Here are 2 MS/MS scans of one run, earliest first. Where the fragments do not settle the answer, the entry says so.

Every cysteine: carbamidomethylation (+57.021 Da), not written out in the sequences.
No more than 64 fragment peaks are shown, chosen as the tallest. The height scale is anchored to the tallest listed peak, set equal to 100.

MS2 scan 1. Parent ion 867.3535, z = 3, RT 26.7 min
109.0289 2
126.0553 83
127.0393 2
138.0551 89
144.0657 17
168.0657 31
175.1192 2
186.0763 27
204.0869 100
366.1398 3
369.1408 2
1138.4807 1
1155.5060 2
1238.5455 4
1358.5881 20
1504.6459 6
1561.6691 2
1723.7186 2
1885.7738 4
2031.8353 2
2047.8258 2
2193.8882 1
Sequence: unidentified

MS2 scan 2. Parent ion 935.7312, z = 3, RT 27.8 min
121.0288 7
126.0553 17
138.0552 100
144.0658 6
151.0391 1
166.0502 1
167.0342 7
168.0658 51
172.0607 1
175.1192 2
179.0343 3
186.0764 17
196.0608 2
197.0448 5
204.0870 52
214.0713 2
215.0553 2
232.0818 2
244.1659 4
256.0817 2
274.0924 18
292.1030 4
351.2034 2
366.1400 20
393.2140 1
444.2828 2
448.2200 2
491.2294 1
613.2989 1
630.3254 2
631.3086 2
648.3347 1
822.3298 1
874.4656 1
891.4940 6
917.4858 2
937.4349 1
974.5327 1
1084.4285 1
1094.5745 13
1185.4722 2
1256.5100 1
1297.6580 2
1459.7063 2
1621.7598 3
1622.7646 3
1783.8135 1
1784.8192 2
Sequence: YAN(+1913.68)VSLPK
P(correct): 0.90
Precursor mass error: +3.1 ppm
Organism: Equus caballus
Annotation: 244.1659 y2+, 444.2828 y4+, 448.2200 b4+, 648.3347 b6+, 630.3254 b6-H2O+, 631.3086 b6-NH3+, 138.0552 HexNAc fragment, 144.0658 HexNAc fragment, 168.0658 HexNAc-2H2O, 186.0764 HexNAc-H2O, 204.0870 HexNAc, 274.0924 NeuAc-H2O, 292.1030 NeuAc, 366.1400 HexHexNAc, 891.4940 Y0+, 1094.5745 Y1+, 1297.6580 Y2+, 1459.7063 Y3+, 1621.7598 Y4+, 1783.8135 Y5+, 1622.7646 Y4+ isotope, 1784.8192 Y5+ isotope

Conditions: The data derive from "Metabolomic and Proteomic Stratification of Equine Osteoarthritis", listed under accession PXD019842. The biological source of the sample is Equus caballus. The sample: material: synovial fluid; extract: native (no depletion). Peptides were generated by digestion with trypsin. Instrument | Q Exactive.